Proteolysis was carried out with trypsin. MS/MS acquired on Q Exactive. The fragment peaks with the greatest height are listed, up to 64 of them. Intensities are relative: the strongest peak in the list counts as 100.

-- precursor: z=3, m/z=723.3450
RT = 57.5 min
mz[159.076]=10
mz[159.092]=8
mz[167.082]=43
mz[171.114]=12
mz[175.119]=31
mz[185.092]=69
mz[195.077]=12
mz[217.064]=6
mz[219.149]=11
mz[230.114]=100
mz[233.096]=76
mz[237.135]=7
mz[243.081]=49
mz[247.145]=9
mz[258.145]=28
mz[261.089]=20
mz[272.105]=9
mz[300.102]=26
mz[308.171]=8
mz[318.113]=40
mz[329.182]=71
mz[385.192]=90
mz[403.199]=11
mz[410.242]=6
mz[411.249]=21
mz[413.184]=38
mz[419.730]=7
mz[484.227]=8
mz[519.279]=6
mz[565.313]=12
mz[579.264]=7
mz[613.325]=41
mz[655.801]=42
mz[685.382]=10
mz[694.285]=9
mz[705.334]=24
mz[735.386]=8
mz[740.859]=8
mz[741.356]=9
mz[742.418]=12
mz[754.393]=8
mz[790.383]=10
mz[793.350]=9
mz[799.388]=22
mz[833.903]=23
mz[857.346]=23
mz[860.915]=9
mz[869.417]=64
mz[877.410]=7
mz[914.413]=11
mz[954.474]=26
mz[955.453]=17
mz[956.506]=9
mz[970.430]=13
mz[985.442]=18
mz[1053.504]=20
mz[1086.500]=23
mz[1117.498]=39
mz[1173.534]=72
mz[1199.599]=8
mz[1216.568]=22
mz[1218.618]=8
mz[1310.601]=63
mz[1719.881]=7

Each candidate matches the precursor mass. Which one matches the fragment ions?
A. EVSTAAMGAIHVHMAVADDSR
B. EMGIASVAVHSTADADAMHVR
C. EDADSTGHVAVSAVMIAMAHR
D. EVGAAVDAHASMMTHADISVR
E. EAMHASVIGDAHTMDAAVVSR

Choice B, EMGIASVAVHSTADADAMHVR.

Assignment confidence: confident, 99%
Matched peaks:
  159.076 int(AS)
  171.114 int(GI)
  175.119 y1
  233.096 a2
  237.135 int(VH)
  243.081 b2-H2O
  258.145 int(ASV)
  261.089 b2
  300.102 b3-H2O
  308.171 int(AVH)
  318.113 b3
  329.182 int(GIAS)
  411.249 y3
  413.184 b4-H2O
  484.227 b5-H2O
  613.325 y5
  655.801 y12++
  705.334 y13++
  740.859 y14++
  741.356 b8-H2O
  790.383 y15++
  799.388 y7
  833.903 y16++
  860.915 y17-NH3++
  869.417 y17++
  914.413 y8
  954.474 y19++
  985.442 y9
  1086.500 y10
  1173.534 y11
  1310.601 y12